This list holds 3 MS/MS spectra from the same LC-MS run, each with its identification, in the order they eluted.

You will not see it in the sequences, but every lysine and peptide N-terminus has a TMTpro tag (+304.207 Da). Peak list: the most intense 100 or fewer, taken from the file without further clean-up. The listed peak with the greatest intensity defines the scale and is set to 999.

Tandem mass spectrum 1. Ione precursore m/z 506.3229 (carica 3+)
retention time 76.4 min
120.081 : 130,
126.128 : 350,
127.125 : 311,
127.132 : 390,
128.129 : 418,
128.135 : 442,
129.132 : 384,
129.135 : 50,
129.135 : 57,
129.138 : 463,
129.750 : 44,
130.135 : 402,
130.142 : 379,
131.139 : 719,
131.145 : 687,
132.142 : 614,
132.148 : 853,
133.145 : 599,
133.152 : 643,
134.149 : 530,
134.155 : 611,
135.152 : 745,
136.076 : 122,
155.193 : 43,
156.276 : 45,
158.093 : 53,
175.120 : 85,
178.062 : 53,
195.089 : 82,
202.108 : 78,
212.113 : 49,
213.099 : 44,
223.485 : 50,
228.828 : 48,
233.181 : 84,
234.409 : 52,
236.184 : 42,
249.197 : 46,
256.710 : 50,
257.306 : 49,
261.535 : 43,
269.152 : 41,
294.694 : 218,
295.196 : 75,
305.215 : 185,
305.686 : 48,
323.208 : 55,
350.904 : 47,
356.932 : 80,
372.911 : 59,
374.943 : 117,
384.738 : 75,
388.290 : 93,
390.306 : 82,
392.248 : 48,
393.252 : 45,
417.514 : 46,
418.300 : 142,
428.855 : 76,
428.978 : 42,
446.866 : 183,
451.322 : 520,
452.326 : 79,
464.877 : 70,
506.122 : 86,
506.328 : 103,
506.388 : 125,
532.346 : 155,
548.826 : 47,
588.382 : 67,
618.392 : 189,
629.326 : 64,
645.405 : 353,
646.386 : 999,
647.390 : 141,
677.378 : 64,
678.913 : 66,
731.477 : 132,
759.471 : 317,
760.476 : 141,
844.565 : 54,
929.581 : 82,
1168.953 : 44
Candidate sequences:
1. LGGNLIGHK (prob. 99%)
Ions assigned: 126.128 tag reporter, 127.125 tag reporter, 127.132 tag reporter, 128.129 tag reporter, 128.135 tag reporter, 129.132 tag reporter, 129.135 tag reporter, 129.135 tag reporter, 129.138 tag reporter, 130.135 tag reporter, 130.142 tag reporter, 131.139 tag reporter, 131.145 tag reporter, 132.142 tag reporter, 132.148 tag reporter, 133.145 tag reporter, 133.152 tag reporter, 134.149 tag reporter, 134.155 tag reporter, 135.152 tag reporter, 195.089 internal GH, 294.694 y2^2, 295.196 y2^2 iso1, 305.215 intact tag, 323.208 y3^2, 390.306 a1, 418.300 b1, 451.322 y1, 452.326 y1 iso1, 532.346 b3, 588.382 y2, 618.392 a4, 645.405 y3, 646.386 b4, 647.390 b4 iso1, 731.477 a5, 759.471 b5, 760.476 b5 iso1, 929.581 b7

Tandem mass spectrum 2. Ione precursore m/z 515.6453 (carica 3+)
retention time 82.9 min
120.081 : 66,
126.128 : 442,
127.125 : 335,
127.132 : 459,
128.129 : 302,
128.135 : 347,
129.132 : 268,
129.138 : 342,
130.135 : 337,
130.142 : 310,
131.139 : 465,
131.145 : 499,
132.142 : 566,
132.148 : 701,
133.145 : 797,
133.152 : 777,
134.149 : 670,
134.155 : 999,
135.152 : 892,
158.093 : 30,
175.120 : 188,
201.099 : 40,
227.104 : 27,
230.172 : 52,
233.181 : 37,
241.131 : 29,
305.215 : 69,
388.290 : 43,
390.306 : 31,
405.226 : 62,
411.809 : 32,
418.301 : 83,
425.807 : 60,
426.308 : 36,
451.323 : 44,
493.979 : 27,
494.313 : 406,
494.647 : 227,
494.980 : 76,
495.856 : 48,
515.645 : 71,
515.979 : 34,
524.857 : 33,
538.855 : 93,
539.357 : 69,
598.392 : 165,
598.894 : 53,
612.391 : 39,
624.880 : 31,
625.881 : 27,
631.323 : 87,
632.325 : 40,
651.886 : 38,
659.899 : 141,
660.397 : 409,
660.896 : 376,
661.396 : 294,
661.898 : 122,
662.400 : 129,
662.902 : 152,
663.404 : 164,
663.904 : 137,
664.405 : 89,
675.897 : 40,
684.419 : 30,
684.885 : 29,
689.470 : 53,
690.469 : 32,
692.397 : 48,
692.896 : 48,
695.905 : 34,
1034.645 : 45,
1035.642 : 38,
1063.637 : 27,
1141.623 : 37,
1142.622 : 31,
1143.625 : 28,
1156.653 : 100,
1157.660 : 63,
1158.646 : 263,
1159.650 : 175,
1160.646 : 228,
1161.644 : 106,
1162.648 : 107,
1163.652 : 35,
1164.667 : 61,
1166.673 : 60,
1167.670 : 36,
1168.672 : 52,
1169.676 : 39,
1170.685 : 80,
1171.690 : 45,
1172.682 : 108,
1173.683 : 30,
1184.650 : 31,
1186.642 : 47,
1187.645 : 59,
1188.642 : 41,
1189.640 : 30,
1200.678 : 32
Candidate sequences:
1. LKPEFM[Oxidation]R (prob. 90%)
Ions assigned: 120.081 Imm-F, 126.128 tag reporter, 127.125 tag reporter, 127.132 tag reporter, 128.129 tag reporter, 128.135 tag reporter, 129.132 tag reporter, 129.138 tag reporter, 130.135 tag reporter, 130.142 tag reporter, 131.139 tag reporter, 131.145 tag reporter, 132.142 tag reporter, 132.148 tag reporter, 133.145 tag reporter, 133.152 tag reporter, 134.149 tag reporter, 134.155 tag reporter, 135.152 tag reporter, 158.093 y1-NH3, 175.120 y1, 305.215 intact tag, 390.306 a1, 405.226 y3-CH4SO, 418.301 b1, 425.807 b2^2, 426.308 b2^2 iso1, 494.313 p-CH4SO^3, 494.647 p-CH4SO^3 iso1, 494.980 p-CH4SO^3 iso2, 515.645 p^3, 515.979 p^3 iso1, 538.855 b4^2, 539.357 b4^2 iso1, 612.391 b5^2, 631.323 y5-CH4SO, 632.325 y5-CH4SO iso1

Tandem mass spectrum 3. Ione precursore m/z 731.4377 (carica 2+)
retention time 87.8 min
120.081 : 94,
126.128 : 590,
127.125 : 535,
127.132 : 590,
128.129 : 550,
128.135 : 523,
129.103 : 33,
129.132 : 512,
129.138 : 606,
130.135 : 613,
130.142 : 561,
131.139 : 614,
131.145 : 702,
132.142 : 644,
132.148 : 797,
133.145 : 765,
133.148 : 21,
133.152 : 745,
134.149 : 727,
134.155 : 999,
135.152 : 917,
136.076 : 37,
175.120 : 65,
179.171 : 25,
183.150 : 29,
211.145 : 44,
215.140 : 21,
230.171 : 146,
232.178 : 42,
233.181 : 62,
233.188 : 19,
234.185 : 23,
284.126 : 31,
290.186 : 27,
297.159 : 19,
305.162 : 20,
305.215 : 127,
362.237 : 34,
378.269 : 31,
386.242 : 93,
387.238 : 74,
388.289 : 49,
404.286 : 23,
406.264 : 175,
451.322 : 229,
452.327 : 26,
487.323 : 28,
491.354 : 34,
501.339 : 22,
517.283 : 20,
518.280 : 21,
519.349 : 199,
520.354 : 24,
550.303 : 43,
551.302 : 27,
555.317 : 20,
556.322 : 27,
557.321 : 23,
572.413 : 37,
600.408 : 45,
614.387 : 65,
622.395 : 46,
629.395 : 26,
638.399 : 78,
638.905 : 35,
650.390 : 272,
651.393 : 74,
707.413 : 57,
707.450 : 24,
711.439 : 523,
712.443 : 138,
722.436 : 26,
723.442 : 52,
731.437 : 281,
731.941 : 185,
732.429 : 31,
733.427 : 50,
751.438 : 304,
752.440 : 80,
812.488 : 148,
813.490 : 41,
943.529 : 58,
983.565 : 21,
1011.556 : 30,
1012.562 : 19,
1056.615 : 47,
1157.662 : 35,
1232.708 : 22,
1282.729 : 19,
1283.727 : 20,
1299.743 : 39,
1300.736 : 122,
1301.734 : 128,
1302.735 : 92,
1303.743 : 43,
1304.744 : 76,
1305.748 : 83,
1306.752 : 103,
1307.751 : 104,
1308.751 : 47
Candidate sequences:
1. TLMTPYK (prob. 99%)
Ions assigned: 126.128 tag reporter, 127.125 tag reporter, 127.132 tag reporter, 128.129 tag reporter, 128.135 tag reporter, 129.132 tag reporter, 129.138 tag reporter, 130.135 tag reporter, 130.142 tag reporter, 131.139 tag reporter, 131.145 tag reporter, 132.142 tag reporter, 132.148 tag reporter, 133.145 tag reporter, 133.148 tag reporter, 133.152 tag reporter, 134.149 tag reporter, 134.155 tag reporter, 135.152 tag reporter, 136.076 Imm-Y, 305.215 intact tag, 378.269 a1, 406.264 b1, 451.322 y1, 452.327 y1 iso1, 491.354 a2, 501.339 b2-H2O, 519.349 b2, 520.354 b2 iso1, 614.387 y2, 622.395 a3, 650.390 b3, 651.393 b3 iso1, 711.439 y3, 712.443 y3 iso1, 722.436 p-H2O^2, 723.442 a4, 731.437 p^2, 731.941 p^2 iso1, 733.427 b4-H2O, 751.438 b4, 752.440 b4 iso1, 812.488 y4, 813.490 y4 iso1, 943.529 y5, 983.565 a6, 1011.556 b6, 1012.562 b6 iso1, 1056.615 y6

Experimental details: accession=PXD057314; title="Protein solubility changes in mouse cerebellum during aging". Taxon: Mus musculus. The study examines how protein solubility in mouse cerebellum changes with age, profiling soluble and insoluble (insolubilome) tissue fractions. Samples were pooled in one 18-plex TMT set, and each run is one basic pH reverse phase fraction of that pooled mix. The sample: run type: fraction series; material: cerebellum; fraction: 30. enzyme=trypsin. Acquired on Orbitrap Exploris 480 with HCD.